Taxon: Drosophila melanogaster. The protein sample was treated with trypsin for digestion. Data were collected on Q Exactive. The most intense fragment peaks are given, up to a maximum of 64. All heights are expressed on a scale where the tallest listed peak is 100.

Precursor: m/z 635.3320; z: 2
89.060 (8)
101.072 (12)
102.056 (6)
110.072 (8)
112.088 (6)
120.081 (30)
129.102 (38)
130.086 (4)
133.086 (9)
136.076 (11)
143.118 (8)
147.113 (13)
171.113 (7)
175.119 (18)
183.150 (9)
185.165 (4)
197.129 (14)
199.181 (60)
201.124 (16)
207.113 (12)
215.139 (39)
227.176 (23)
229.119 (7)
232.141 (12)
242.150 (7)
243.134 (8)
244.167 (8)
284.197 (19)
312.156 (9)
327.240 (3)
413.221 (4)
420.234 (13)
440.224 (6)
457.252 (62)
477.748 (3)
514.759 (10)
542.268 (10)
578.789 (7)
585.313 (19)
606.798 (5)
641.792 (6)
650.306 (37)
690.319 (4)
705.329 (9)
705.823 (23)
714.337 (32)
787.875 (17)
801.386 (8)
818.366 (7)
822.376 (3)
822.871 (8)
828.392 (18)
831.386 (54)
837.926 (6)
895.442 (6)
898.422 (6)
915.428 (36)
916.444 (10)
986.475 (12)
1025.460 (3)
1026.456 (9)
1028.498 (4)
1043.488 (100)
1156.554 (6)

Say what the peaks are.
175.119 y1, 232.141 y2, 457.252 y4, 585.313 y5, 828.392 y7, 915.428 y8, 986.475 y9, 1043.488 y10, 578.789 y11²⁺, 227.176 b2, 284.197 b3, 440.224 y4-NH3, 1026.456 y10-NH3, 199.181 a2, 143.118 int LG-CO, 171.113 int LG, 242.150 int LGA, 101.072 Imm-Q, 102.056 Imm-E, 112.088 Imm-R-NH3

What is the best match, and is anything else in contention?
  ILGASNEQPQGR	near certain

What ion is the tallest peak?
That's y10 at m/z 1043.488, in other words the last 10 residues (GASNEQPQGR), charge 1+.

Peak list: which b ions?
b2 and b3.

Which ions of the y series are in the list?
y1, y2, y4, y5, y7, y8, y9, y10 and y11.

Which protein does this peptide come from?
FI20132p1 (CG15740-RB, I0C0M4), residues 909 to 920 (shared; other genes: 1).